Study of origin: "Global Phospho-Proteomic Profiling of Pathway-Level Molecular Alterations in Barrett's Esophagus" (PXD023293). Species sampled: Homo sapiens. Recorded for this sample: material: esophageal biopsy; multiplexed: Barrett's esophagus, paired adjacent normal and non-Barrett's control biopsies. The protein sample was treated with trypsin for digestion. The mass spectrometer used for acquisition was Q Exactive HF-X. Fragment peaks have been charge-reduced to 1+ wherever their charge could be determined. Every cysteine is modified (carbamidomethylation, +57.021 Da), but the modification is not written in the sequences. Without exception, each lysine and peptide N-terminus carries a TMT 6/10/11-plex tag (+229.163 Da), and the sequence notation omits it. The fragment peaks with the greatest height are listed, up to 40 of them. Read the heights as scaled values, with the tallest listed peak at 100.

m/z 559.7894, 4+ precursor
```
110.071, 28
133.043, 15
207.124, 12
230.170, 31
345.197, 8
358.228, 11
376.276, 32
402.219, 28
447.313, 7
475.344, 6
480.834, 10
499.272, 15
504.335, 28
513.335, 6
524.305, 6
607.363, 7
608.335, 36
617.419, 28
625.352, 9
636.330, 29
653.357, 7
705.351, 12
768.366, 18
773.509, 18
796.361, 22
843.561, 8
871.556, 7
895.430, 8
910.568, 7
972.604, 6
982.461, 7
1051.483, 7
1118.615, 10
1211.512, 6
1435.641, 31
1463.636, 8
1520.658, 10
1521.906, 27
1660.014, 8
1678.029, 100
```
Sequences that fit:
  DGPHCVSSCPHGVLGAK (prob. 0.99)
Modified residues: only the fixed ones
Theoretical neutral mass: 2235.1294 Da
Error: -0.4 ppm
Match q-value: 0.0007
Source protein: Receptor tyrosine-protein kinase erbB-3 (ERBB3, P21860)
Protein positions: 581-597
Organism: Homo sapiens
Measured neutral mass: 2235.128 Da
Assigned peaks:
376.28 y1 +K
447.31 y2 +A
504.34 y3 +G
617.42 y4 +L
773.51 y6 +GV
910.57 y7 +H
345.20 b1 +D
402.22 b2 +G
499.27 b3 +P
636.33 b4 +H
796.36 b5 +C
895.43 b6 +V
982.46 b7 +S
1463.64 b11
1520.66 b12 +G
1051.48 b8-H2O
1211.51 b9-H2O
608.34 a4
768.37 a5
1435.64 a11
110.07 imm(H)
133.04 imm(C(cam))
230.17 cleaved tag